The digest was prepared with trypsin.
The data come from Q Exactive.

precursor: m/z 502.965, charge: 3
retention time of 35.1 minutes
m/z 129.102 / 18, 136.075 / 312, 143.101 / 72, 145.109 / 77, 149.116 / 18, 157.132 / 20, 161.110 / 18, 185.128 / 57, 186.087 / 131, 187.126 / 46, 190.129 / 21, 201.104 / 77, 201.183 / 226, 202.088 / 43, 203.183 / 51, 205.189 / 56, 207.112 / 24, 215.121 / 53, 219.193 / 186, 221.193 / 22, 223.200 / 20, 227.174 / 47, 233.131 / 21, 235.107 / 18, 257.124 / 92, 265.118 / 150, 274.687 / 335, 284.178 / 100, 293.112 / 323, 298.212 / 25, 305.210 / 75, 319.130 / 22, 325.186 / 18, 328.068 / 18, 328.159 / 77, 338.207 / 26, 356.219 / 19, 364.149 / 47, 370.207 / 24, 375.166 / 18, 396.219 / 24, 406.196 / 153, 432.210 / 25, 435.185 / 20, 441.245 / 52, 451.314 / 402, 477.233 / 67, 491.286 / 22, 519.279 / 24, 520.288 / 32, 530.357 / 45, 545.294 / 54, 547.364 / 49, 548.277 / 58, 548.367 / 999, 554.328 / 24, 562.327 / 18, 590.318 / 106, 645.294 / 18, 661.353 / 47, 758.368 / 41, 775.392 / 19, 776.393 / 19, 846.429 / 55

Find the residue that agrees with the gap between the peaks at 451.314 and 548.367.
Gap: 97.053 | Match: proline (P) | Residue mass: 97.053

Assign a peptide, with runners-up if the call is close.
1) YEILAANAIPK[iTRAQ8plex], secure

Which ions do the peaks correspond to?
imm Y (136.075), int LA-CO (157.132), int LA (185.128), int AN (186.087), int IL (227.174), int AAN (257.124), a2 (265.118), y2++ (274.687), b2 (293.112), int ILA (298.212), whole tag (305.210), int AANA (328.159), int EIL-H2O (338.207), int EIL (356.219), int LAAN (370.207), int NAIP (396.219), b3 (406.196), y1 (451.314), a4 (491.286), b4 (519.279), y2-H2O (530.357), y2 (548.367), b5 (590.318), b6 (661.353), b7-NH3 (758.368), b7 (775.392), b8 (846.429)

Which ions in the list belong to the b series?
b2, b3, b4, b5, b6, b7 and b8.

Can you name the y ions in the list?
y1 and y2.

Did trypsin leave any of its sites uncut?
None were missed.